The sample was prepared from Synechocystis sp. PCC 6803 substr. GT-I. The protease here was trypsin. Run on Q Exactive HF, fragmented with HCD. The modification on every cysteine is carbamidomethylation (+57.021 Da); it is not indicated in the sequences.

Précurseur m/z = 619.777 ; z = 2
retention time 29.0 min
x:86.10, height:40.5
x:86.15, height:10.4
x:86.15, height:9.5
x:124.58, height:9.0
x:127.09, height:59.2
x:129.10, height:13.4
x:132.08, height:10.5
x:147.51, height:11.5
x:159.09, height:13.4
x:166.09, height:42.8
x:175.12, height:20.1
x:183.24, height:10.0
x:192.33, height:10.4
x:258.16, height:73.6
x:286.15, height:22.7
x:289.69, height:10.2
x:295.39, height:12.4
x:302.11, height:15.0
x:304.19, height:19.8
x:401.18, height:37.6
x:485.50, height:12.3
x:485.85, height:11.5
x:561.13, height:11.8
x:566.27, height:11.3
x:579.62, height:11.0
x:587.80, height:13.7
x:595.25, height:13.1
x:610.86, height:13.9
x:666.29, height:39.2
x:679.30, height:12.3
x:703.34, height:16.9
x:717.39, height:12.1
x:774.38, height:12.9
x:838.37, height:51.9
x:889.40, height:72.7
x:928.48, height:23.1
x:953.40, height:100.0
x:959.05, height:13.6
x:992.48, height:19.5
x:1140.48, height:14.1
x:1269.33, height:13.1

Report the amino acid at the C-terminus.
Arginine, i.e. R.

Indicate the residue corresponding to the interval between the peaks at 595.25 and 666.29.
Gap of 71.04 observed, consistent with residue mass 71.04 for alanine (A).

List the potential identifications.
VWDATAAM(ox)SDR
How sure: high
Runners-up: none in contention

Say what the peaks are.
Imm-W 159.09
y1 175.12
a2 258.16
b2 286.15
b3 401.18
y5 595.25
y6 666.29
y7-CH4SO 703.34
y8-CH4SO 774.38
y8 838.37
y9-CH4SO 889.40
y9 953.40

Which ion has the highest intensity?
m/z 953.40: y9, the last 9 residues (DATAAMSDR), charge 1+.

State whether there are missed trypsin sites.
The peptide contains none.

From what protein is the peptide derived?
Sll0513 protein (sll0513, Q55474), residues 119 to 129.

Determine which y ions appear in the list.
y1, y5, y6, y8 and y9.